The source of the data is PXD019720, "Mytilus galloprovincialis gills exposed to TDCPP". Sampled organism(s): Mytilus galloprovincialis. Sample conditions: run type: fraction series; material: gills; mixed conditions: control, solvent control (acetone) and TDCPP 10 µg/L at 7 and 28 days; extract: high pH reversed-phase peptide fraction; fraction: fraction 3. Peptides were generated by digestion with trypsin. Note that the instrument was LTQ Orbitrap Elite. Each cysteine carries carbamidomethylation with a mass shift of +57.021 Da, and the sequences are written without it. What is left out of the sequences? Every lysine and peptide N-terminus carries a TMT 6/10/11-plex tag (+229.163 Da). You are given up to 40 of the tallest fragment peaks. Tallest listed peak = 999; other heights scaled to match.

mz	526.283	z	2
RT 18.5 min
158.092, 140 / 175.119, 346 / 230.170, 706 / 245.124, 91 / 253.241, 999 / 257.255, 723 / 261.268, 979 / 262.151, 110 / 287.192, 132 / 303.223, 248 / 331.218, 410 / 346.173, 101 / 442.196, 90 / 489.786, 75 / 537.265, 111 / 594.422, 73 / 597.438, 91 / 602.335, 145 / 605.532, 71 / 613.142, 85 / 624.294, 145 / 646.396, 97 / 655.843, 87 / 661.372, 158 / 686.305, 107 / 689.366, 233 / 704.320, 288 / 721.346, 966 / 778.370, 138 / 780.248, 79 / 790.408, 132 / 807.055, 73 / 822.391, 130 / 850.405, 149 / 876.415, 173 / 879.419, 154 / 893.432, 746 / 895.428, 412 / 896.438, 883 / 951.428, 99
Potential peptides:
- TPSSSTSR [99%]
Modified residues: only the fixed ones; Molecular formula: C39[13C]4H75N12[15N]O17; Monoisotopic mass: 1050.5508 Da; Share of listed intensity explained: 39%; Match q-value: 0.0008; Neutral mass: 1050.551 Da; Order not fixed by the main ion series: none
Matched peaks: 158.09 is y(1)-NH3, 175.12 is y(1), 230.17 is tag ion, 245.12 is y(2)-NH3, 262.15 is y(2), 303.22 is a(1), 331.22 is b(1), 346.17 is y(3)-NH3, 537.27 is y(5), 602.34 is b(4), 624.29 is y(6), 661.37 is a(5), 689.37 is b(5), 704.32 is y(7)-NH3, 721.35 is y(7), 790.41 is b(6)